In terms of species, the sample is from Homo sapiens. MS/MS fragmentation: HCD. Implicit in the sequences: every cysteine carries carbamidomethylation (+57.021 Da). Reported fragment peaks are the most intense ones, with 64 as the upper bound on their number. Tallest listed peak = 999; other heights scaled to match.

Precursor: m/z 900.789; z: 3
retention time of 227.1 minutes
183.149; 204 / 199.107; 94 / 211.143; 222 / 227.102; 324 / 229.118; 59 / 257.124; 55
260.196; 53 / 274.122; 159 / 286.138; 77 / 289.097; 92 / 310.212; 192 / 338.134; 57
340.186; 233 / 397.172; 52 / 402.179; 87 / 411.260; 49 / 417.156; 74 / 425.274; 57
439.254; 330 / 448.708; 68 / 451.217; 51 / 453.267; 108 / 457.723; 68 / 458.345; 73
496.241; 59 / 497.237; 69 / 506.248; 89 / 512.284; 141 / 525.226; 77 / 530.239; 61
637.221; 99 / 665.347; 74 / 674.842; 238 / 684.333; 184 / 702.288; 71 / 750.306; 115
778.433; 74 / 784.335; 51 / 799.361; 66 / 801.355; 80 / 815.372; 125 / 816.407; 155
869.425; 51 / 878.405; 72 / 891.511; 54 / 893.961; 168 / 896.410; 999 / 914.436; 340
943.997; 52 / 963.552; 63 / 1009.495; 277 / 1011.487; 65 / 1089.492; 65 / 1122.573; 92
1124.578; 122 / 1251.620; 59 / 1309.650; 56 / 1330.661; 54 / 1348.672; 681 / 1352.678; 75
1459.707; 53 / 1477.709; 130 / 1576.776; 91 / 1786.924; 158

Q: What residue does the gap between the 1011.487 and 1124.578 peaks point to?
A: Peak-to-peak difference 113.091; matches leucine or isoleucine (L/I), residue mass 113.084.

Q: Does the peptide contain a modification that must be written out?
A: Yes. Mods: deamidation on N5.

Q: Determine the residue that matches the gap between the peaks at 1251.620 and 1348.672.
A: Peak-to-peak difference 97.052; matches proline (P), residue mass 97.053.

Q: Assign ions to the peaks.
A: y2 +LK (260.20) | y4 +HD (512.28) | y6 +GD (684.33) | y7 +D (799.36) | y8 +P (896.41) | y8^2 (448.71) | y9 +L (1009.50) | y10 +I (1122.57) | y11 +E (1251.62) | y12 +P (1348.67) | y12^2 (674.84) | y13 +E (1477.71) | y14 +V (1576.78) | y16 +PI (1786.92) | y16^2 (893.96) | b2 +IC (274.12) | b3 +Q (402.18) | b4 +Q (530.24) | b6 +N[Deamidated]G (702.29) | b7 +I (815.37) | b8 +V (914.44) | b9 +P (1011.49) | b10 +I (1124.58) | b12 +VE (1352.68) | y8-H2O (878.41) | y9-H2O^2 (496.24) | y12-H2O (1330.66) | y13-H2O (1459.71) | internal PI-CO (183.15) | internal EP-CO (199.11) | internal PI (211.14) | internal EP (227.10) | internal VE (229.12) | internal QQ (257.12) | internal N[Deamidated]GI (286.14) | internal CQ (289.10) | internal IVP (310.21) | internal PEI (340.19) | internal CQQ (417.16) | internal PIVE (439.25) | internal PEIL (453.27) | internal PDGDHD (637.22) | internal PIVEPE (665.35)

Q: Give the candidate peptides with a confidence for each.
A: ICQQN[Deamidated]GIVPIVEPEILPDGDHDLK
Probability correct: 98%
Also possible: none in contention

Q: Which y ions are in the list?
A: y2, y4, y6, y7, y8, y9, y10, y11, y12, y13, y14 and y16.

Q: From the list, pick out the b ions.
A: b2, b3, b4, b6, b7, b8, b9, b10 and b12.